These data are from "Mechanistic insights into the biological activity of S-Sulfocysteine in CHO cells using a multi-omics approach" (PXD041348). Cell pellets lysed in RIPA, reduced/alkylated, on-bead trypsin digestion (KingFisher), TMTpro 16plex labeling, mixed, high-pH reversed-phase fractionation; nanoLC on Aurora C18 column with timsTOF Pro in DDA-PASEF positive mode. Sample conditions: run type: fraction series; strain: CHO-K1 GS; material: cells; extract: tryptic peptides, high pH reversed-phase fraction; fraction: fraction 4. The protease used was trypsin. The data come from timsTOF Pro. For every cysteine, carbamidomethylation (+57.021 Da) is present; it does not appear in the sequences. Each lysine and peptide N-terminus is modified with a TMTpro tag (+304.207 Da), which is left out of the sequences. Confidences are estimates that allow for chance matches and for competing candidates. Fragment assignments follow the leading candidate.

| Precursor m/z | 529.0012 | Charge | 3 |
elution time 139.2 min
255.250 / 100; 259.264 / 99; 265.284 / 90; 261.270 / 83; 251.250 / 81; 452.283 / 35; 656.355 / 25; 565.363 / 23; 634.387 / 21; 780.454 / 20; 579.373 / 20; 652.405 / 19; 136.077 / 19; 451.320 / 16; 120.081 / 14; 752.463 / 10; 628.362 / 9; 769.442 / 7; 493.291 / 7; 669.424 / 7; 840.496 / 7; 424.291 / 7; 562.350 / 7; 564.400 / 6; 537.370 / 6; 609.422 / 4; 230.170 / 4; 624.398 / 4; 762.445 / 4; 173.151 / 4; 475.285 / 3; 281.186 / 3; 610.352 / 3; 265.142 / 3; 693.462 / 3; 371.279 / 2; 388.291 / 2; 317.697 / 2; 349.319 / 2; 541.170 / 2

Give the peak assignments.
[(451.320, "y1 +K"), (579.373, "y2 +Q"), (452.283, "b1 +F"), (565.363, "b2 +L"), (652.405, "b3 +S"), (780.454, "b4 +Q"), (562.350, "y2-NH3"), (634.387, "b3-H2O"), (762.445, "b4-H2O"), (424.291, "a1"), (537.370, "a2"), (624.398, "a3"), (752.463, "a4"), (120.081, "immonium F")]

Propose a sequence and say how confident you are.
1. FLSQLIQK, probability 99%

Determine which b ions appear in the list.
b1, b2, b3 and b4.

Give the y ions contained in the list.
y1 and y2.